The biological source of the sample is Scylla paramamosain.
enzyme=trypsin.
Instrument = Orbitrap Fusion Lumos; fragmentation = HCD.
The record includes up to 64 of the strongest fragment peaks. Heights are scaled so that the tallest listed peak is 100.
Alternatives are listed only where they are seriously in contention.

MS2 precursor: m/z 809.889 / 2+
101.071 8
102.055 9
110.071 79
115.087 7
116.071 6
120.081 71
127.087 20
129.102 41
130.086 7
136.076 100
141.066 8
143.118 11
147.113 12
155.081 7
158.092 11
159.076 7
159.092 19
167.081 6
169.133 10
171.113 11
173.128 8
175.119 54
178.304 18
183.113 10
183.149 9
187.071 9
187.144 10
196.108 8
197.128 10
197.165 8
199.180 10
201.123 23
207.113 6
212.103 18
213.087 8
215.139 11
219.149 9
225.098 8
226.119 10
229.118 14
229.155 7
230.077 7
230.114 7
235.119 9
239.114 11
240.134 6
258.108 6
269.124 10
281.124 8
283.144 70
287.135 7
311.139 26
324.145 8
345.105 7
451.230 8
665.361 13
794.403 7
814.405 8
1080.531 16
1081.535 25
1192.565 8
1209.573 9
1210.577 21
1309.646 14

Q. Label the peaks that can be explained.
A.
y1 +R 175.12
y3 +FE 451.23
y5 +TL 665.36
y6 +E 794.40
y9 +GTQ 1080.53
y10 +E 1209.57
b2 +YF 311.14
y1-NH3 158.09
y2-NH3 287.14
a2 283.14
imm. Q 101.07
imm. E 102.06
imm. F 120.08
imm. Y 136.08

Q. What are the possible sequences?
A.
1. YFVEGTQETLFER, 99%

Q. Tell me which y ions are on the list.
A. y1, y3, y5, y6, y9 and y10.

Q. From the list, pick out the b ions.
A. b2.

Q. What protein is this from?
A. 3-hydroxyanthranilate 3,4-dioxygenase (O3P69_000877, A0AAW0UV65), residues 149 to 161.

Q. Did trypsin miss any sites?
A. None were missed.